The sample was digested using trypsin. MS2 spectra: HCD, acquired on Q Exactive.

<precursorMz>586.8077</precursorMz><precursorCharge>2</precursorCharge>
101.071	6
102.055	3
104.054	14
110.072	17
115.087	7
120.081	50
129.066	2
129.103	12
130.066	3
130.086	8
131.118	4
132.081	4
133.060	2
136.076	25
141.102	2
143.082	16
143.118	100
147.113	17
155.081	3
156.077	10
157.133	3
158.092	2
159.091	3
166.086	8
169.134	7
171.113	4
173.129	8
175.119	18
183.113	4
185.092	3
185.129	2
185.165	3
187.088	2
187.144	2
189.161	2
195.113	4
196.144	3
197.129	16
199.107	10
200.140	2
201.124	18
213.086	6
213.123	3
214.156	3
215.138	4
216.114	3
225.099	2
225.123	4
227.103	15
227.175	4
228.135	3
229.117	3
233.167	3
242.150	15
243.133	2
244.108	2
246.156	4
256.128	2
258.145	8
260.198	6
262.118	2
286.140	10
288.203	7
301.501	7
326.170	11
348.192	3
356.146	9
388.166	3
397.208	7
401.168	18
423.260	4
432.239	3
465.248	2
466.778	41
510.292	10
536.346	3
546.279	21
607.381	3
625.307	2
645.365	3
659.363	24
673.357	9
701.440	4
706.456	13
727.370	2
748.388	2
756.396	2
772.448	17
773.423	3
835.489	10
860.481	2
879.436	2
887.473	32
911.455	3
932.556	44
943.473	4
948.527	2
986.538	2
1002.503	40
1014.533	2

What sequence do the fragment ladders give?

For the precursor at m/z 586.8077 in charge state 2+, the neutral mass is 1171.601 Da.

y series, C-terminal residue first, counted from water plus a proton (19.018):
y1 175.119: +156.101 = R
y2 246.156: +71.037 = A
y3 432.239: +186.083 = W
y4 546.279: +114.040 = N
y5 659.363: +113.084 = L/I
y6 772.448: +113.085 = L/I
y7 887.473: +115.025 = D
y8 1002.503: +115.030 = D
The gap from the last y ion to the whole peptide (MH+) is 170.11, which corresponds to L/I with the terminal +57.02

For the b series, read from the N-terminus and start from a proton (1.007):
b1 171.113: +170.106 = L/I with the terminal +57.02
b2 286.140: +115.027 = D
b3 401.168: +115.028 = D

We match the spectrum to (+57.02)-LDDLINWAR, calculated mass 1171.599 Da. Note that the steps do not separate L from I.

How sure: 0.85
Annotated peaks: 175.12 (y1) | 246.16 (y2) | 432.24 (y3) | 546.28 (y4) | 659.36 (y5) | 772.45 (y6) | 887.47 (y7) | 1002.50 (y8) | 171.11 (b1) | 286.14 (b2) | 401.17 (b3) | 158.09 (y1-NH3) | 143.12 (a1) | 258.15 (a2) | 159.09 (imm W)